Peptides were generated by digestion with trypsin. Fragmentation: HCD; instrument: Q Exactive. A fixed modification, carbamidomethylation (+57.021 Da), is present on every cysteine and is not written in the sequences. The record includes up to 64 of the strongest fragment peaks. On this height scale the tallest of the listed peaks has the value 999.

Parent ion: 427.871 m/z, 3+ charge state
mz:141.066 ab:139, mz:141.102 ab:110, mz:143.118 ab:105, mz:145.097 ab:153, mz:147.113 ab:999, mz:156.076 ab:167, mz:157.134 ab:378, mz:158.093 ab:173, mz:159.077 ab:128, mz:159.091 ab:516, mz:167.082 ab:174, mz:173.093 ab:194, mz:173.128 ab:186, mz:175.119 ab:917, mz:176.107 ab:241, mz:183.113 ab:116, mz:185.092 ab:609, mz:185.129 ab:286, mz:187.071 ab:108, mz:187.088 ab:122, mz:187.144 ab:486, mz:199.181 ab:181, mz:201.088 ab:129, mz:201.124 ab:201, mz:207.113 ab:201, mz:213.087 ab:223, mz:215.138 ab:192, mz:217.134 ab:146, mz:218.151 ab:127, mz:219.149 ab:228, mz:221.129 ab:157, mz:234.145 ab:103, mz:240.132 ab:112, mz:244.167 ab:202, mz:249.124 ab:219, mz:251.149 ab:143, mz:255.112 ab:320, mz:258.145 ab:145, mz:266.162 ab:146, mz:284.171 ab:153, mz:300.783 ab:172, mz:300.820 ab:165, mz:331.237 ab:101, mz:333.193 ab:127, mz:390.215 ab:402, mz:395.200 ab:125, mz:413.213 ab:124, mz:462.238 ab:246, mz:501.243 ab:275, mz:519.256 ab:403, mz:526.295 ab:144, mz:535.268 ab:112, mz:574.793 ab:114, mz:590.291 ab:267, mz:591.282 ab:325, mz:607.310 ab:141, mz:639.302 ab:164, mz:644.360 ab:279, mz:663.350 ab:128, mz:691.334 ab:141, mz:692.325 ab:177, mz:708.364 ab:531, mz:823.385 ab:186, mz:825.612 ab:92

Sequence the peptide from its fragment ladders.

Precursor m/z = 427.871, charge = 3+, neutral mass = 1280.591 Da.

Here is the y series, read from the C-terminus and starting from water plus a proton (19.018):
y1 147.113: +128.095 = K
y2 284.171: +137.058 = H
y3 413.213: +129.042 = E
y4 526.295: +113.082 = L/I
y5 663.350: +137.055 = H
y6 823.385: +160.035 = C(+57.02)
From the last y ion up to MH+: 458.21 = an unassigned stretch

The steps fix [gap 458.21]CHLEHK, where a mass stands for residues that they leave open. Read L as L or I.

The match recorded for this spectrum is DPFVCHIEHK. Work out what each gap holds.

DPFV weighs 458.217, for the gap of 458.21.
Peptide mass: 1280.597 Da (calculated).

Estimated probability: 0.99
Peak identities:
147.113	y_1+
284.171	y_2+
413.213	y_3+
207.113	y_3++
526.295	y_4+
663.350	y_5+
823.385	y_6+
535.268	y_8++
213.087	b_2+
266.162	y_2-H2O+
395.200	y_3-H2O+
574.793	y_9-H2O++
185.092	a_2+